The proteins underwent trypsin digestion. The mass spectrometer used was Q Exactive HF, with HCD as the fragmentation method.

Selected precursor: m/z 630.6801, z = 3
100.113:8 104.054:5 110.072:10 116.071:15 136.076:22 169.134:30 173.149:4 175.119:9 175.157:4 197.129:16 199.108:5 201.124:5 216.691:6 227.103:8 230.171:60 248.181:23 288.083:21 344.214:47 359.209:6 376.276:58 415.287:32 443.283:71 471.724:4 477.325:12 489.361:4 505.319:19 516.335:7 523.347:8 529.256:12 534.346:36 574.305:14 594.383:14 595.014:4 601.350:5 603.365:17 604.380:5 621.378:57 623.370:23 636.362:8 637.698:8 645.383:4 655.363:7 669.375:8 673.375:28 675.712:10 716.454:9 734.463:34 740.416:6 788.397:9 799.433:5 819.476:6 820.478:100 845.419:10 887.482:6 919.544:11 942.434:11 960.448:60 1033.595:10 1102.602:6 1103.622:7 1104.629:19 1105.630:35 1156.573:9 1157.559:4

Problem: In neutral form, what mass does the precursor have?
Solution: With 1.00728 as the proton mass, (m/z − 1.00728) × 3 = 1889.018 Da.

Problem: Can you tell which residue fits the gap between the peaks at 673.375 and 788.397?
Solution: For a gap of 115.022, the match is asparagine (N) with deamidation, with residue mass 115.027.

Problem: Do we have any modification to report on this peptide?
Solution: Yes. Modification list: a TMT 6/10/11-plex tag on the N-terminus, deamidation on N6 and a TMT 6/10/11-plex tag on K15.

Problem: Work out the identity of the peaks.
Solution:
y1 +K(+229.16): 376.276
y2 +T: 477.325
y3 +G: 534.346
y4 +S: 621.378
y5 +L: 734.463
b1 +(+229.16)-E: 359.209
b4 +AGS: 574.305
b5 +V: 673.375
b6 +N(+0.98): 788.397
b7 +G: 845.419
b8 +D: 960.448
b10 +PV: 1156.573
y3-H2O: 516.335
y4-H2O: 603.365
y5-H2O: 716.454
b5-H2O: 655.363
b8-H2O: 942.434
internal-N(+0.98)GD: 288.083
whole tag: 230.171

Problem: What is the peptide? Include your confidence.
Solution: (+229.16)-EAGSVN(+0.98)GDPVLSGTK(+229.16) - secure

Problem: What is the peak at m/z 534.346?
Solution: m/z: 534.346 | Ion: y3 | Description: the last 3 residues (GTK), charge 1+

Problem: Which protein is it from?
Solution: Protein CUSTOS (Custos, Q5I034), residues 235 to 249 (other genes whose proteins hold it: 2).

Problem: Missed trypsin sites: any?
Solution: It has none.